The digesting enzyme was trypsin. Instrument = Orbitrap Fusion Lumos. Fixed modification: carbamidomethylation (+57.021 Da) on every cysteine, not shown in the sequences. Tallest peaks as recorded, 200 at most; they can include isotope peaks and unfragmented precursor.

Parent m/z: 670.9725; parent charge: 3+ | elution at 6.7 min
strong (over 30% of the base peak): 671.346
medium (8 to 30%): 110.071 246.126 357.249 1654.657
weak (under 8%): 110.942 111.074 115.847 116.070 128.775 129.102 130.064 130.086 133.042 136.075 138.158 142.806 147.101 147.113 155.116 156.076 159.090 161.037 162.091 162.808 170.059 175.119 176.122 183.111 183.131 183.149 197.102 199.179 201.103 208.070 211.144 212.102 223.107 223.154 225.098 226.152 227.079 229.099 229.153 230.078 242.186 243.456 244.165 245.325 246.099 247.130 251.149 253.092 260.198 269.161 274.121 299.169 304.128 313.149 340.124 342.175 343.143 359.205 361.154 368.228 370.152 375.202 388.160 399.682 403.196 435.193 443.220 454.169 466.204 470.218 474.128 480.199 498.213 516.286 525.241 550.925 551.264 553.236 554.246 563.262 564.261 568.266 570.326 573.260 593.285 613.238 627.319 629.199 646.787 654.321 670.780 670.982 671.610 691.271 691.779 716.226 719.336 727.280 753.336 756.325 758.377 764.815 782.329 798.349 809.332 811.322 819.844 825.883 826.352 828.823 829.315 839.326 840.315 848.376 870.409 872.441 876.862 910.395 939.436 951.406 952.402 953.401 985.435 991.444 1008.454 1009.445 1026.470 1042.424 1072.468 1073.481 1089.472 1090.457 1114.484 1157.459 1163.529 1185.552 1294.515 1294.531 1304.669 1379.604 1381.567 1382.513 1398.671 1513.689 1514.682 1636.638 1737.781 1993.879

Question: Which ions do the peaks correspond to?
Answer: 147.113 y1 | 260.198 y2 | 357.249 y3 | 719.336 y6 | 848.376 y7 | 985.435 y8 | 1072.468 y9 | 1185.552 y10 | 593.285 y10(2+) | 1398.671 y13 | 1513.689 y14 | 825.883 y15(2+) | 550.925 y15(3+) | 1737.781 y16 | 274.121 b2 | 361.154 b3 | 498.213 b4 | 613.238 b5 | 727.280 b7 | 826.352 b8 | 939.436 b9 | 470.218 b9(2+) | 1026.470 b10 | 1163.529 b11 | 646.787 b12(2+) | 1379.604 b13 | 1654.657 b15 | 129.102 y1-18 | 130.086 y1-17 | 242.186 y2-18 | 343.143 b3-18 | 480.199 b4-18 | 1008.454 b10-18 | 573.260 b11-18(2+) | 1636.638 b15-18 | 133.042 a1 | 246.126 a2 | 183.149 internal PL-28 | 197.102 internal SH-28 | 211.144 internal PL | 225.098 internal SH | 230.078 internal DGG | 253.092 internal HD | 340.124 internal SHD | 110.071 Imm-H | 111.074 Imm-H+i | 247.130 a2+i | 551.264 y15(3+)+i | 1514.682 y14+i

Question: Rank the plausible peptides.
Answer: CLSHDGGVLSHESCDPLK (prob. 99%)